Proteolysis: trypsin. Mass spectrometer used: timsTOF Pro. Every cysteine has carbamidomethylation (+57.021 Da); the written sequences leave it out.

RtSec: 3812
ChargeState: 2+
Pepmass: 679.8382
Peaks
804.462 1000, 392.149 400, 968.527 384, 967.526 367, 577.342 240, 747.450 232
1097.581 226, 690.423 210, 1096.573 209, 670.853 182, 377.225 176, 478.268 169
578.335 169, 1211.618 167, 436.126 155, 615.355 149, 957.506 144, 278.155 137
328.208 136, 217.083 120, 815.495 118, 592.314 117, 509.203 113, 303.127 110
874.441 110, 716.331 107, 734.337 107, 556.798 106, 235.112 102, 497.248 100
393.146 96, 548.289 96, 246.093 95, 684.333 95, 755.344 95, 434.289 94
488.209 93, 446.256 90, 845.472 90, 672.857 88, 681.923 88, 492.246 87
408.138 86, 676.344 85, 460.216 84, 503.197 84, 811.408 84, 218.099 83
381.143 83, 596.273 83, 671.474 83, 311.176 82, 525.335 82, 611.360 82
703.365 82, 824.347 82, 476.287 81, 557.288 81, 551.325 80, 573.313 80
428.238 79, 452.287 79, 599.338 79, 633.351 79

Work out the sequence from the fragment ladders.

The precursor appears at m/z 679.8382 with charge 2+; its neutral mass is 1357.662 Da.

y series, C-terminal residue first, counted from water plus a proton (19.018):
y2 278.155: +259.137 = perhaps K + M (order unknown)
y3 377.225: +99.070 = V
y4 478.268: +101.043 = T
y5 577.342: +99.074 = V
y6 690.423: +113.081 = L/I
y7 747.450: +57.027 = G
y8 804.462: +57.012 = G
y9 967.526: +163.064 = Y
y10 1096.573: +129.047 = E
y11 1211.618: +115.045 = D
Subtract the last y ion from the whole peptide (MH+): 147.05 = F

Partial sequence: FDEYGGLVTV<259.137>. L = Leu or Ile.

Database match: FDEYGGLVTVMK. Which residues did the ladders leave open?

259.137: MK, 259.135 by calculation
Calculated mass 1357.659 Da; observed 1357.662 Da.

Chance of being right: 0.99
Annotated peaks:
a2 235.11
y2 278.16
y3 377.23
b3 392.15
y4 478.27
y5 577.34
y6 690.42
y7 747.45
y8 804.46
y9 967.53
y9 13C 968.53
y10 1096.57
y10 13C 1097.58
y11 1211.62